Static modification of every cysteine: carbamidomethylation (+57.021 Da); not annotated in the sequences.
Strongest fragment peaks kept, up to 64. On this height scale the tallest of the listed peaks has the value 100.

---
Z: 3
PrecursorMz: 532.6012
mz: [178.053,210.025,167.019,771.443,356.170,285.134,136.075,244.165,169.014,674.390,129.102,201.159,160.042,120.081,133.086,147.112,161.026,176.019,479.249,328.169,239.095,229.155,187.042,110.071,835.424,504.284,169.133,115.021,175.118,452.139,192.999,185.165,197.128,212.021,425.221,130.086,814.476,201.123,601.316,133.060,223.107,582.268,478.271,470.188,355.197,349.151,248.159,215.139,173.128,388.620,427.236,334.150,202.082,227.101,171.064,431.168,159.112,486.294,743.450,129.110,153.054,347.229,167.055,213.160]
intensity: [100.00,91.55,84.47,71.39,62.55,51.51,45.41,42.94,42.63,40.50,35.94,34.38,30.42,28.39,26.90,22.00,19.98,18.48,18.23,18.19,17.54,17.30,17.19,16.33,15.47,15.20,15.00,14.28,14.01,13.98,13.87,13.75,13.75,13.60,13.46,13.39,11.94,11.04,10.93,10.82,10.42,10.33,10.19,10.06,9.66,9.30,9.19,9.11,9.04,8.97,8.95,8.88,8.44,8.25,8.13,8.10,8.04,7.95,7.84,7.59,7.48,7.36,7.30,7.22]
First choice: FHAPEDQPPVMVTK
P(correct): 99%
Next best: none found
Modifications: none | Chemical formula: C72H110N18O21S | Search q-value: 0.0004 | Protein: IQ domain-containing protein N (Iqcn, A0A1D5RMD1) | Residues: 154-167
Fragment annotation: imm(H) = 110.071, imm(F) = 120.081, y1-H2O+ = 129.102, y1-NH3+ = 130.086, y1+ = 147.112, y2+ = 248.159, b2+ = 285.134, internal PVM = 328.169, y3+ = 347.229, b6++ = 349.151, b3+ = 356.170, internal PPVM = 425.221, internal PVMV = 427.236, internal PEDQ = 470.188, y4+ = 478.271, b5+ = 582.268, y6+ = 674.390, y7+ = 771.443

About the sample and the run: The sample was taken from Mus musculus. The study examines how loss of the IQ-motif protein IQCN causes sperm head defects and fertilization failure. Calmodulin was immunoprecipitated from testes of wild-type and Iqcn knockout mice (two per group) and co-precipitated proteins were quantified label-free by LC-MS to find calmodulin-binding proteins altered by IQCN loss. Recorded for this sample: strain: C57BL/6J; material: testis; time: 8 weeks of age; extract: calmodulin immunoprecipitation eluate. The protease used was trypsin. What were the spectra measured on? Q Exactive HF. Note that fragments of known charge are reported as if singly charged.